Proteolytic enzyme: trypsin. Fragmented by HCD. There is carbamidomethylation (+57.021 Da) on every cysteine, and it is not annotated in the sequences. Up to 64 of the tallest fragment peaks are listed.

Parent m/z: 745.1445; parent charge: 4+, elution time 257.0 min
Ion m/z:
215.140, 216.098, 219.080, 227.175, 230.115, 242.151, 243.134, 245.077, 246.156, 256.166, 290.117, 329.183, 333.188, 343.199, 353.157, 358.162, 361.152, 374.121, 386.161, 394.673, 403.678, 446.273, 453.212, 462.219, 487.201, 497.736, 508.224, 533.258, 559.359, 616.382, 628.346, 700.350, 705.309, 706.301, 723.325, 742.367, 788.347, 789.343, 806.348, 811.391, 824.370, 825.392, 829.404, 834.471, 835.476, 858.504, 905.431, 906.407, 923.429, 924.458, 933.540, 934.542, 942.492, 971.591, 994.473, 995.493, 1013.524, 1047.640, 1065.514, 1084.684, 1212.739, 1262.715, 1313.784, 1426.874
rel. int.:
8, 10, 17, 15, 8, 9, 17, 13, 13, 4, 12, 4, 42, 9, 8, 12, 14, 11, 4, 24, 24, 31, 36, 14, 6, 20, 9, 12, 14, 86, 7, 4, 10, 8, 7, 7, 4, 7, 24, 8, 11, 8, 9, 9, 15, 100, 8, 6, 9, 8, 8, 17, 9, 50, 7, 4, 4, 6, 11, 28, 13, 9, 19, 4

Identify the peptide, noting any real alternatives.
M(ox)AAAFNTTVAALEDELTQLILEGLISAR (99%)

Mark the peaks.
246.156 y2
333.188 y3
446.273 y4
559.359 y5
616.382 y6
858.504 y8
971.591 y9
1084.684 y10
1212.739 y11
1313.784 y12
1426.874 y13
219.080 b2
290.117 b3
361.152 b4
508.224 b5
723.325 b7
824.370 b8
923.429 b9
994.473 b10
1065.514 b11
705.309 b7-H2O
806.348 b8-H2O
905.431 b9-H2O
906.407 b9-NH3
215.140 internal LT
216.098 internal NT
227.175 internal LI
230.115 internal TQ
242.151 internal QL
243.134 internal LE
245.077 internal ED
256.166 internal AAL
343.199 internal LTQ
358.162 internal LED
374.121 internal EDE

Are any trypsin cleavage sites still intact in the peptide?
Missed cleavages: none.